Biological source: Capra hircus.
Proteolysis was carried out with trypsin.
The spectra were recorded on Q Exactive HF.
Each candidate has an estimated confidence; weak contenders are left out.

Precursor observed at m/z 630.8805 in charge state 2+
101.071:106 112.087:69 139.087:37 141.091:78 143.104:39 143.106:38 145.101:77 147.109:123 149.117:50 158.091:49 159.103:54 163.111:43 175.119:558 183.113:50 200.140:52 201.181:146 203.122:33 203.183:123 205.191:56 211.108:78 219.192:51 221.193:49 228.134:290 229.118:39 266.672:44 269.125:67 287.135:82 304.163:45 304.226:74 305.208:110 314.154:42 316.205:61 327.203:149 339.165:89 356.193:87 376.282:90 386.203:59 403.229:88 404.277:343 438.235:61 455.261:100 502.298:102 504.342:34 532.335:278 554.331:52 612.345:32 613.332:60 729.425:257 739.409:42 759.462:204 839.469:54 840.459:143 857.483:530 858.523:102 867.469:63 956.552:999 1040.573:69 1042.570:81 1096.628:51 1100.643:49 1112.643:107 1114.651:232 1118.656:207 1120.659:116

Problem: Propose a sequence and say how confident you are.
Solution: (itraq8)-VQVQVVER
Chance of being right: 0.99

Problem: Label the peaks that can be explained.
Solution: 101.07 (imm. Q), 112.09 (imm. R-NH3), 158.09 (y1-NH3), 175.12 (y1), 200.14 (int QV-CO), 211.11 (int VE-H2O), 228.13 (int QV), 229.12 (int VE), 287.14 (y2-NH3), 304.16 (y2), 327.20 (int VQV), 356.19 (int QVQ), 376.28 (a1), 386.20 (y3-NH3), 403.23 (y3), 404.28 (b1), 455.26 (int QVQV), 502.30 (y4), 504.34 (a2), 532.34 (b2), 612.35 (y5-H2O), 613.33 (y5-NH3), 729.43 (y6), 759.46 (b4), 839.47 (y7-H2O), 840.46 (y7-NH3), 857.48 (y7), 858.52 (b5)

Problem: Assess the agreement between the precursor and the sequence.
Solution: Computed m/z 630.8825, giving -3.2 ppm error.